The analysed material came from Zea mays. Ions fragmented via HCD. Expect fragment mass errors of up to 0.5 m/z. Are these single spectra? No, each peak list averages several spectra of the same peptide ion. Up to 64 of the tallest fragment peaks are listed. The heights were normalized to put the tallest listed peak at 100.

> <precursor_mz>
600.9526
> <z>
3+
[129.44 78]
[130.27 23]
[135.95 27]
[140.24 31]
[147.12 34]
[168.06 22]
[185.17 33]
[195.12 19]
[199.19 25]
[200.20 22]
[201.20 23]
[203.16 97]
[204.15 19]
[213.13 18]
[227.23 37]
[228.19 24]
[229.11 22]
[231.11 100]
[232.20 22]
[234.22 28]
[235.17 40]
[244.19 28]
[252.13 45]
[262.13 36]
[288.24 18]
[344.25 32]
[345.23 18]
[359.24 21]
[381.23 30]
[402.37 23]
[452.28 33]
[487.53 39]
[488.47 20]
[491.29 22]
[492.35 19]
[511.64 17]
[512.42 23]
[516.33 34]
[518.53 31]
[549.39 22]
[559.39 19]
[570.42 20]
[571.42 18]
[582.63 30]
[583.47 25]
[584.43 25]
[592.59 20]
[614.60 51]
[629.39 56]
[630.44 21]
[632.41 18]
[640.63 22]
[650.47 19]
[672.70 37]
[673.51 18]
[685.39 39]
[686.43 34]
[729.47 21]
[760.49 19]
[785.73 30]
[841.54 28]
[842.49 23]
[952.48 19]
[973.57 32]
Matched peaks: y1 = 147.12, y2 = 262.13, y4 = 491.29, y6 = 685.39, y10(2+) = 559.39, y12(2+) = 672.70, y13(2+) = 729.47, b2 = 231.11, b3 = 344.25, b2-H2O = 213.13, a2 = 203.16
Proposed peptides:
#1 TELLVQM[+15.9949]Q[+0.9840]GVGHNDDK (45%)
#2 TELLVQM[+15.9949]QGVGHN[+0.9840]DDK (30%)
#3 TELLVQ[+0.9840]M[+15.9949]QGVGHNDDK (25%)